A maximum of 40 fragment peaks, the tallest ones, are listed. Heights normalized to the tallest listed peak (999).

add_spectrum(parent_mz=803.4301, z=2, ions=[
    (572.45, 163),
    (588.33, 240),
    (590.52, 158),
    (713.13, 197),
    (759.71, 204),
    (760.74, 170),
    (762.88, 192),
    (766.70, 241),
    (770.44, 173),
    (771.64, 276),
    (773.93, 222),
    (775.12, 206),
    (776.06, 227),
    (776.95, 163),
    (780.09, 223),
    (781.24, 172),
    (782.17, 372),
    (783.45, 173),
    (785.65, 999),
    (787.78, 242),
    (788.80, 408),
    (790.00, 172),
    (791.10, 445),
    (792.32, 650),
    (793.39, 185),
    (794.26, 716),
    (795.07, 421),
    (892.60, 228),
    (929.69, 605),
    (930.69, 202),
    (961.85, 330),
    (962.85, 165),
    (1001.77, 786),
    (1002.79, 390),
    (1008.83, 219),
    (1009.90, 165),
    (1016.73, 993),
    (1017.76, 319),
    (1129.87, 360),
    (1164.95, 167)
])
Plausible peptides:
* YITVLSPNETELAR, fairly confident
Mods: none; Explained intensity: 25%
Interpreted peaks: 572.45 [b5-H2O or y5-NH3], 590.52 [b5], 794.26 [parent-H2O++], 929.69 [y8], 930.69 [y8 M+1], 1016.73 [y9], 1129.87 [y10]

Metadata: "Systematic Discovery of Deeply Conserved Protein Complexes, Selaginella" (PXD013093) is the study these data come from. Taxon: Selaginella moellendorffii. Sample conditions: run type: fraction series; material: green tissue; extract: native protein extract, size exclusion chromatography; fraction: SEC fraction 20. Peptides were produced with trypsin as the protease. Measured on Orbitrap Fusion Lumos. Fragments were measured at unit resolution, so match them within 0.5 m/z.